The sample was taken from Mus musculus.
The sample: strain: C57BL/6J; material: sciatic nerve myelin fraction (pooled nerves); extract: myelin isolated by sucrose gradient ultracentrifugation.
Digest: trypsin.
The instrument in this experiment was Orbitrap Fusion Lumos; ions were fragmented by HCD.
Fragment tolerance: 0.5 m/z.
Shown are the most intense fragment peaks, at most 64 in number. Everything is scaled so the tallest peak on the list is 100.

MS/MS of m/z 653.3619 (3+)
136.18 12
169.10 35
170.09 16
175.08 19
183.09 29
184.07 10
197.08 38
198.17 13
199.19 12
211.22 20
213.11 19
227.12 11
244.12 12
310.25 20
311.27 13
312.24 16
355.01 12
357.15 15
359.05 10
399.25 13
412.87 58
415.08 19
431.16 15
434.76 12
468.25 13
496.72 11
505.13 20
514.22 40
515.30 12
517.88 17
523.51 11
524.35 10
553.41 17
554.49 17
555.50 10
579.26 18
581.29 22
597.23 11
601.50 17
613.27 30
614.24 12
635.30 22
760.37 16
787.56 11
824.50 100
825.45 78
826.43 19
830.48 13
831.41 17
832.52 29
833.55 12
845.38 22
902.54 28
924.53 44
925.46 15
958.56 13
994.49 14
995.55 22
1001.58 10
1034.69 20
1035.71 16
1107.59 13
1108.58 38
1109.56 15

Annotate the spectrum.
ion	m/z
a2+	169.10
b2+	197.08
y2-NH3+	227.12
y2+	244.12
b3+	312.24
y3+	357.15
y7++	412.87
y4-NH3+	468.25
b5+	514.22
b5+ isotope	515.30
y9++	517.88
b6+	613.27
b6+ isotope	614.24
y7+	824.50
b9+	924.53
b9+ isotope	925.46
y9+	1034.69
y9+ isotope	1035.71

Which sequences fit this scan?
1) VPDMAVPDVPLPELQLPK, probability 0.99

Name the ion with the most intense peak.
m/z 824.50 is labelled y7+, which refers to the last 7 residues (PELQLPK), charge 1+.

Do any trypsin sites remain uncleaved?
The peptide contains none.

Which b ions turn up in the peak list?
b2, b3, b5, b6 and b9.